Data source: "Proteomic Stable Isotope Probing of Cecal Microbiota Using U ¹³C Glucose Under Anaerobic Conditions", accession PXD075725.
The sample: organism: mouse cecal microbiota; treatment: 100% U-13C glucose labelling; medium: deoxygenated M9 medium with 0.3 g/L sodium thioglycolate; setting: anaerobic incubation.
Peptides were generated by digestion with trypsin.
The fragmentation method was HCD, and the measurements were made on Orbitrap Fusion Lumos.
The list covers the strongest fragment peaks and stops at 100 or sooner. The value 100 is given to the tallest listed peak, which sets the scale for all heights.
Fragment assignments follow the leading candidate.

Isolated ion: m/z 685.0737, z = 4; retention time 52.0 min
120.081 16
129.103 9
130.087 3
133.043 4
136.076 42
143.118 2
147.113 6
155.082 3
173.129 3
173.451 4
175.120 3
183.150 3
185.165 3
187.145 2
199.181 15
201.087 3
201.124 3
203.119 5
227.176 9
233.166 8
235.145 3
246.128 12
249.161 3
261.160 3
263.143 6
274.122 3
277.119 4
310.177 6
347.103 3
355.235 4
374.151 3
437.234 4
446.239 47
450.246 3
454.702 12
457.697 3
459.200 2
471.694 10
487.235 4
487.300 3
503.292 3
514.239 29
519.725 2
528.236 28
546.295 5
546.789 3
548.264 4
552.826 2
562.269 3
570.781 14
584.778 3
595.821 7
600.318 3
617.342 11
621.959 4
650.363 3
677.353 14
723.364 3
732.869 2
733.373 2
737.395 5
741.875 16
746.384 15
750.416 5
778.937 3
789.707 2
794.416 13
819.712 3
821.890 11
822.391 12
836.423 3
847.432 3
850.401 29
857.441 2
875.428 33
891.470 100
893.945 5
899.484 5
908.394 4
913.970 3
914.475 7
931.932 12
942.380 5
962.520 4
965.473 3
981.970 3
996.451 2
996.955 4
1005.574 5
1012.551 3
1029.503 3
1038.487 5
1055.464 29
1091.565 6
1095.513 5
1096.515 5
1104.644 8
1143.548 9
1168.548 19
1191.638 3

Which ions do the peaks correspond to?
y(1) +K	147.113
y(2) +Y	310.177
y(8)	962.520
y(9) +E	1091.565
y(10)^2 +V	595.821
y(11)^2 +Y	677.353
y(12)^2 +E	741.875
y(13)^2 +C[+57.0215]	821.890
y(14)^2 +G	850.401
y(15)^2 +Y	931.932
y(16)^2 +E	996.451
b(5)	617.342
b(6) +E	746.384
b(7) +E	875.428
b(8) +Y	1038.487
b(9) +G	1095.513
b(9)^2	548.264
y(1)-18	129.103
y(1)-17	130.087
y(12)-18^2	732.869
b(5)-17	600.318
a(7)	847.432
GC[+57.0215]E internal	347.103
F immonium	120.081
C(cam) immonium	133.043
Y immonium	136.076
y(12)-18^2 13C	733.373
y(13)^2 13C	822.391
y(16)^2 13C	996.955
b(9) 13C	1096.515

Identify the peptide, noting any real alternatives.
#1 IREFAEEYGC[+57.0215]EYVEGGRPWVYK | 0.99

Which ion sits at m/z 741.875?
The annotation at m/z 741.875 is y(12)^2, which stands for the last 12 residues (EYVEGGRPWVYK), charge 2+.

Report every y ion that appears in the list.
y1, y2, y8, y9, y10, y11, y12, y13, y14, y15 and y16.